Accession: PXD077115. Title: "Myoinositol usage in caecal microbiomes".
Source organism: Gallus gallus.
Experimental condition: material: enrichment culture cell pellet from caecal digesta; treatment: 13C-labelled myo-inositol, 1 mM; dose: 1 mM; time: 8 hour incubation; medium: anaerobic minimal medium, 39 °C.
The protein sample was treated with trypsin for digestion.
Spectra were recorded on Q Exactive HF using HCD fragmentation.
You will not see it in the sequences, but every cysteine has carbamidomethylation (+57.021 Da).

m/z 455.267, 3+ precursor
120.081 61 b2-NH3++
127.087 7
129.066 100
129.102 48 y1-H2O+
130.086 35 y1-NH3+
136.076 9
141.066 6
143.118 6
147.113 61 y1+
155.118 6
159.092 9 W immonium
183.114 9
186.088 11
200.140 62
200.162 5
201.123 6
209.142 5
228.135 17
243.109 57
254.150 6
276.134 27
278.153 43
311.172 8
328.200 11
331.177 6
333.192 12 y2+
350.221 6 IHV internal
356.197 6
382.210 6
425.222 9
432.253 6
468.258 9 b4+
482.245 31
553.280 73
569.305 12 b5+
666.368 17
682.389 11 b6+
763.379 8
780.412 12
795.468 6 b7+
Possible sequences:
1. VRPDTIIHVWK (prob. 0.99)
Elemental formula: C64H102N18O15; Stretches of unproven order: V1-D4, H8-V9
Likely co-fragmented peptide: GANIAGFMK [z=2] - b2+ 129.066; b3+ 243.109; y2+ 278.153; y3+ 425.222; y4+ 482.245; y5+ 553.280; y6+ 666.368; y7+ 780.412